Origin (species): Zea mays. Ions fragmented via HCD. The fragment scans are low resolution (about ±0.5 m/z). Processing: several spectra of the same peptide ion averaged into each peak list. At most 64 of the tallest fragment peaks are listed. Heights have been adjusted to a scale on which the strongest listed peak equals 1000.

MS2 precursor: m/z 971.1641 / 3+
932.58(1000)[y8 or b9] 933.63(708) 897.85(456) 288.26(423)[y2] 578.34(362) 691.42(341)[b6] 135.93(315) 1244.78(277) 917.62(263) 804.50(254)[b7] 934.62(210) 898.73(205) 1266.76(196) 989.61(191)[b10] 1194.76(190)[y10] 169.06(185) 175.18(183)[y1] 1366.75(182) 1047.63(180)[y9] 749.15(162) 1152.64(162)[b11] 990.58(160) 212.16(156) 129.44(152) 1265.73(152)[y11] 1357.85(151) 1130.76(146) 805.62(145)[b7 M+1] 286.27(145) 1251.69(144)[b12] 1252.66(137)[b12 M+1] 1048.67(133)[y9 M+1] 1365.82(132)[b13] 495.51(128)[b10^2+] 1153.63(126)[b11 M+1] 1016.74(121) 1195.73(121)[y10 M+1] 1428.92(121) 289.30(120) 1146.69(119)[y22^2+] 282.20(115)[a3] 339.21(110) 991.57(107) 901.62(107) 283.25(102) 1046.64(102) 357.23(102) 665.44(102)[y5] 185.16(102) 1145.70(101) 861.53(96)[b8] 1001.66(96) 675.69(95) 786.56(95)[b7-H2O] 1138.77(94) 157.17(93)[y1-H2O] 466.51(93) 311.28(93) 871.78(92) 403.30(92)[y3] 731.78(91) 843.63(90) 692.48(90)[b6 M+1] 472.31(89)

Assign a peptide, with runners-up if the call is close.
1. HATFYALGAGYVNPALAFDPGLVYDLR, probability 99%